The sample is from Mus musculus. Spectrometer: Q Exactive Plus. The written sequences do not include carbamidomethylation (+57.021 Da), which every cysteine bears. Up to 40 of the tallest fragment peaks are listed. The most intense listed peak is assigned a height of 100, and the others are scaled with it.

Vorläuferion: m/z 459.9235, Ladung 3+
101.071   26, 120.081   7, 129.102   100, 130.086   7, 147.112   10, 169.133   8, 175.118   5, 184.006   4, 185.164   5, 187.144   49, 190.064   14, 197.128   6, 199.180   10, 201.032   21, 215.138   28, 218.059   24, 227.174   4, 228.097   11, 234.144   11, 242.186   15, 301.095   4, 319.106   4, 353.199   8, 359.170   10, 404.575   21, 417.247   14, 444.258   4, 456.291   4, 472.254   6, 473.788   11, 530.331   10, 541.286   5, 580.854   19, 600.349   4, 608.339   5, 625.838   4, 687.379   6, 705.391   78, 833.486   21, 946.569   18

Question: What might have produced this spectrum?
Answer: GCTIIKPFNLSK (prob. 0.99)

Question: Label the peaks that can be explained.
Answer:
immonium F 120.081
y1-H2O+ 129.102
y1-NH3+ 130.086
y1+ 147.112
int TI-CO 187.144
a2+ 190.064
int TI-H2O 197.128
int II-CO 199.180
int TI 215.138
b2+ 218.059
int II 227.174
y2+ 234.144
int IK 242.186
b3-H2O+ 301.095
b3+ 319.106
y6++ 353.199
int PFN 359.170
y7++ 417.247
int PFNL 472.254
y8++ 473.788
y9++ 530.331
y10++ 580.854
y5+ 608.339
y6-H2O+ 687.379
y6+ 705.391
y7+ 833.486
y8+ 946.569

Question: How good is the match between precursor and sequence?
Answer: The m/z calculates to 459.9235, so the error is 0.0 ppm.

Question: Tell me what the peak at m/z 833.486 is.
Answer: m/z 833.486 = y7+; the last 7 residues (KPFNLSK), charge 1+.

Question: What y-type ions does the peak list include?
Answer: y1, y2, y5, y6, y7, y8, y9 and y10.

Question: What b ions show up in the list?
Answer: b2 and b3.